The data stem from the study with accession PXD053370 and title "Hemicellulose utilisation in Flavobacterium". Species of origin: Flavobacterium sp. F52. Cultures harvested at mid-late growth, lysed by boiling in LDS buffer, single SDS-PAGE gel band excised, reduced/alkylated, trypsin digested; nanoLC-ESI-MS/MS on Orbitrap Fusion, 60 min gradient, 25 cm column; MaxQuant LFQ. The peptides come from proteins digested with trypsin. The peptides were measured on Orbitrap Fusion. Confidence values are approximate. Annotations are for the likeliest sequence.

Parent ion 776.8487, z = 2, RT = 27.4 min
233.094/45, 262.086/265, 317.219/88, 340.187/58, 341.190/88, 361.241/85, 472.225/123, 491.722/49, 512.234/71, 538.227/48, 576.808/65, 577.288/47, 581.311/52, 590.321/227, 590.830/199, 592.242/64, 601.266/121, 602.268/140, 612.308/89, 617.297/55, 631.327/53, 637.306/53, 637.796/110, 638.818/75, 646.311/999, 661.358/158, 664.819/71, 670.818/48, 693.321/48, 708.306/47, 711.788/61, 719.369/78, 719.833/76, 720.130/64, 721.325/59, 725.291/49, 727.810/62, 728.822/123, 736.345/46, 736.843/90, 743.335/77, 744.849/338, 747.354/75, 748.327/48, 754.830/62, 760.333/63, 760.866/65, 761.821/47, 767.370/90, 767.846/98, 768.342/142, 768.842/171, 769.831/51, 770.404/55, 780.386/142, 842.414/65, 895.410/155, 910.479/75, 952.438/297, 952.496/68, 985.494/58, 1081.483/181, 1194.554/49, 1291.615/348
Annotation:
317.219  y3+
780.386  y7+
895.410  y8+
952.438  y9+
1081.483  y10+
1194.554  y11+
1291.615  y12+
646.311  y12++
719.833  y13++
262.086  b2+
472.225  b4+
601.266  b5+
637.306  y12-H2O++
637.796  y12-NH3++
744.849  parent-CH4SO++
767.846  parent-H2O++
768.342  parent-NH3++
340.187  internal PLE
512.234  internal PLEGD
768.842  parent-NH3++ isotope
Match: NM(+15.99)PLEGDSNFDGLK
Chance of being right: 99%
Modified residues: oxidation on M2
Calculated monoisotopic mass: 1551.6875 Da
Backbone bonds with an ion: 8 of 13
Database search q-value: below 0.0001
Protein match: D-isomer specific 2-hydroxyacid dehydrogenase (NU08_3913, A0A444VTN4)
Precursor neutral mass: 1551.683 Da
Order not shown by the fragments: S8-D11, G12-K14